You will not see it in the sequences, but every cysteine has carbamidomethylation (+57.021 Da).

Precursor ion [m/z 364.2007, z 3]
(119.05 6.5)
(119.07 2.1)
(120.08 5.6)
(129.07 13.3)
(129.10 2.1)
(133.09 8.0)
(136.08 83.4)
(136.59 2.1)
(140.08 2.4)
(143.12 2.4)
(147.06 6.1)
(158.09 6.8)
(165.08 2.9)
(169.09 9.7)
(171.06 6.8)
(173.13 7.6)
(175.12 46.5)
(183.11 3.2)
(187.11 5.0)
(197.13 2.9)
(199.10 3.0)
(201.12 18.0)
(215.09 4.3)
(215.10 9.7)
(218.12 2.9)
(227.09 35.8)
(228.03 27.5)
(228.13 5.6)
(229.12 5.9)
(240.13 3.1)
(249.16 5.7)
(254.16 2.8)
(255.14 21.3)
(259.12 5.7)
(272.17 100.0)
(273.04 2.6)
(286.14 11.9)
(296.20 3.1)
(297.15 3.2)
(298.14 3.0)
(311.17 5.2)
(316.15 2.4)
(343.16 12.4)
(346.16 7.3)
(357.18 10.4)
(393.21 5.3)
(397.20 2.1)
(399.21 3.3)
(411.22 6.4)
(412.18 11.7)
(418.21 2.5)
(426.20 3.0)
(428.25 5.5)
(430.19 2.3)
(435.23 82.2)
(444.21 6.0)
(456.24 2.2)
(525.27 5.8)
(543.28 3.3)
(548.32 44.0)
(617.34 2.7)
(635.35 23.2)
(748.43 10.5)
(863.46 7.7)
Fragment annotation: y1 at 175.12, y2 at 272.17, y2^2 at 136.59, y3 at 435.23, y3^2 at 218.12, y4 at 548.32, y5 at 635.35, y6 at 748.43, y7 at 863.46, b2 at 129.07, b3 at 228.13, b4 at 343.16, b5 at 456.24, b6 at 543.28, y1-NH3 at 158.09, y2-H2O at 254.16, y2-NH3 at 255.14, y3-NH3 at 418.21, y5-H2O at 617.34, b6-H2O at 525.27, a5 at 428.25, int(LS-CO) at 173.13, int(LS-H2O) at 183.11, int(VD-CO) at 187.11, int(LS) at 201.12, int(VD) at 215.10, int(DL) at 229.12, int(AVD) at 286.14, int(DLS-H2O) at 298.14, int(DLS) at 316.15, immonium Y at 136.08
Best candidate: GAVDLSLYPR (firm, 99%)
Protein match: Menin (MEN1, O00255)
Position in protein: 99-108
Residues the ladder does not order: G1-A2

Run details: The sample analysed here came from Homo sapiens. The peptides come from proteins digested with trypsin. These are HCD spectra.